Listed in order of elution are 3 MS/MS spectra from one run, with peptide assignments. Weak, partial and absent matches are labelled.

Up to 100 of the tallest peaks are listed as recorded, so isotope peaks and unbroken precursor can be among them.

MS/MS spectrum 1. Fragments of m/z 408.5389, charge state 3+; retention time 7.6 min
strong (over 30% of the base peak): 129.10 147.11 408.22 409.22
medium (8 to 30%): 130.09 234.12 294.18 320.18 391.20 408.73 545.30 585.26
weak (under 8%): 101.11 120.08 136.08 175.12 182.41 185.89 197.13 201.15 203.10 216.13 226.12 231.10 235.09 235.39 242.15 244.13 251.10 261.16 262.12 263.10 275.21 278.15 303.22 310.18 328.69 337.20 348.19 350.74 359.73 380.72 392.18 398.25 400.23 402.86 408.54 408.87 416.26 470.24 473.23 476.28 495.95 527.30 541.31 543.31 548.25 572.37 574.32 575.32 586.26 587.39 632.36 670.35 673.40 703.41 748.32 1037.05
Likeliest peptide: RPSEDYKSNK, probable
Annotation:
- 129.10: y1-18
- 147.11: y1
- 585.26: b5
- 320.18: y5(2+)
- 130.09: y1-17
- 136.08: immonium Y
- 408.87: precursor(3+) iso1
- 348.19: y3
- 408.54: precursor(3+)
- 586.26: b5 iso1
- 476.28: y4
- 748.32: b6
- 244.13: y2-17
- 261.16: y2
- 402.86: precursor-17(3+)
- 473.23: b8-18(2+)
- 101.11: immonium K
- 470.24: b4

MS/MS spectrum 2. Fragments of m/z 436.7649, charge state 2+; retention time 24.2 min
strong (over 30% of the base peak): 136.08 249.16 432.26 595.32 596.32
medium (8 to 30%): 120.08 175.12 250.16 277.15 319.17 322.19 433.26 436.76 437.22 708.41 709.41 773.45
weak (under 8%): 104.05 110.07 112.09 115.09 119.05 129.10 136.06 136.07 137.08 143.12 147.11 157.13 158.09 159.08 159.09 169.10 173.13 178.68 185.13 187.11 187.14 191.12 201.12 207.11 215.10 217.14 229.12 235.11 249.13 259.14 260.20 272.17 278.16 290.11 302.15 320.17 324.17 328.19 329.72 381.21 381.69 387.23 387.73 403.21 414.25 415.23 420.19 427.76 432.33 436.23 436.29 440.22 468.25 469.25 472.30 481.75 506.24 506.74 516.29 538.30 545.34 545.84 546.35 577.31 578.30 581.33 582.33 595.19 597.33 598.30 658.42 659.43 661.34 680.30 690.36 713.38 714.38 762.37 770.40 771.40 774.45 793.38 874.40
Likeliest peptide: no reliable match
Several fragments fit a peptide of similar m/z: YLYLSGR (2+), giving y1 175.12, b2 277.15, y3 319.17, y4 432.26, b3 440.22, y5 595.32, y6 708.41

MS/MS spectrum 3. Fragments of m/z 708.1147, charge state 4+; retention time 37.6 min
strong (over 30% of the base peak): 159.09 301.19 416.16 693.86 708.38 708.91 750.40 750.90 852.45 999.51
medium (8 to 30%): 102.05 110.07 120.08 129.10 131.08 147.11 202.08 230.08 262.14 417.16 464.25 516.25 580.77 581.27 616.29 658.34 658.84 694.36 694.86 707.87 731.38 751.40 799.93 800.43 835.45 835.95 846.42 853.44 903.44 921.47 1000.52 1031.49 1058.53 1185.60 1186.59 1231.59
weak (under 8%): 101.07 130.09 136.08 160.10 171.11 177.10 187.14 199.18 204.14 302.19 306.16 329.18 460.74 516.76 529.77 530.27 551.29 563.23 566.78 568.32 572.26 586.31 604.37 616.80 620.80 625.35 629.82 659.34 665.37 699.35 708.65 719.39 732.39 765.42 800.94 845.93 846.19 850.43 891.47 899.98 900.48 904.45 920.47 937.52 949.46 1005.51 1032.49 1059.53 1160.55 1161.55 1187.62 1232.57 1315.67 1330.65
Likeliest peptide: not identified

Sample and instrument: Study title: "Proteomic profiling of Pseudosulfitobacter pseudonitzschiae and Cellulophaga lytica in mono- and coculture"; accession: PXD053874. The study covers Cellulophaga lytica and Pseudosulfitobacter pseudonitzschiae. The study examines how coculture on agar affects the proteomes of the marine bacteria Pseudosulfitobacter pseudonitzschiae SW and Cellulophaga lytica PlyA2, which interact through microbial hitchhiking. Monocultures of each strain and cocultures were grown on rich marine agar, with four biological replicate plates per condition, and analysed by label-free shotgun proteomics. Sample details: material: cells from agar colonies; medium: RMAR agar (1.2% agar). Proteins were subjected to digestion with trypsin. Recorded with HCD fragmentation (instrument: Orbitrap Exploris 480).